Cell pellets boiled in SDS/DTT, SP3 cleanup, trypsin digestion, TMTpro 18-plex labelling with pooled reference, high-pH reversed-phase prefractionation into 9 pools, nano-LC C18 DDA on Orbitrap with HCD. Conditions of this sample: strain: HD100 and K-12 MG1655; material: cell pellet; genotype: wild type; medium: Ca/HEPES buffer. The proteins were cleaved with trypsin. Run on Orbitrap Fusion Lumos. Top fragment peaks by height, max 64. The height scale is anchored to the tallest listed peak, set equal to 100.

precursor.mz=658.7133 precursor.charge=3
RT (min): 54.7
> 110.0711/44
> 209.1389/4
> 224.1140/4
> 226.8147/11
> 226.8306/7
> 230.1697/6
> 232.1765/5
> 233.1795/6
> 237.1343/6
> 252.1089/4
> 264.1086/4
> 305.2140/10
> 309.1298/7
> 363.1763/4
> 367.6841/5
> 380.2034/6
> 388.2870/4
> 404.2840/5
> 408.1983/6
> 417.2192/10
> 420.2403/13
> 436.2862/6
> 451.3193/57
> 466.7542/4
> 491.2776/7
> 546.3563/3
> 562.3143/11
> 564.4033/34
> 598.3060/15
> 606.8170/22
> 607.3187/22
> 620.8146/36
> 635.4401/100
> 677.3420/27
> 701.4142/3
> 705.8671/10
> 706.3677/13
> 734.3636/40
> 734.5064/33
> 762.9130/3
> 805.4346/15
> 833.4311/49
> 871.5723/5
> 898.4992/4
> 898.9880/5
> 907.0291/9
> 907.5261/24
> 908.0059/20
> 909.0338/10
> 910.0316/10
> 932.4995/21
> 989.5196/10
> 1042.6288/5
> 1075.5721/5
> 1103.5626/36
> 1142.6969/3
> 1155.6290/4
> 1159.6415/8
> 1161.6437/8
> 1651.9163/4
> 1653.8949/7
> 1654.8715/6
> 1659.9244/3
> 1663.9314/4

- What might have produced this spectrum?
  [+304.2071]-DAADGVVGNHVAIK[+304.2071]
Confidence: 99%
Could also be: -

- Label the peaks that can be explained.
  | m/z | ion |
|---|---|
| 110.0711 | immonium H |
| 209.1389 | internal-HV-CO |
| 224.1140 | internal-NH-CO |
| 237.1343 | internal-HV |
| 252.1089 | internal-NH |
| 305.2140 | cleaved tag |
| 309.1298 | internal-GNH |
| 408.1983 | internal-VGNH |
| 420.2403 | b1 |
| 436.2862 | y5++ |
| 451.3193 | y1 |
| 491.2776 | b2 |
| 562.3143 | b3 |
| 564.4033 | y2 |
| 620.8146 | b10++ |
| 635.4401 | y3 |
| 677.3420 | b4 |
| 705.8671 | b12++ |
| 706.3677 | a5 |
| 734.3636 | b5 |
| 734.5064 | y4 |
| 805.4346 | a6 |
| 833.4311 | b6 |
| 871.5723 | y5 |
| 932.4995 | b7 |
| 989.5196 | b8 |
| 1042.6288 | y7 |
| 1075.5721 | a9 |
| 1103.5626 | b9 |

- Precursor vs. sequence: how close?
  -0.5 ppm, based on a calculated m/z of 658.7136.

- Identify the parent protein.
  Uncharacterized protein (Bd1160, Q6MNS7), residues 384 to 397.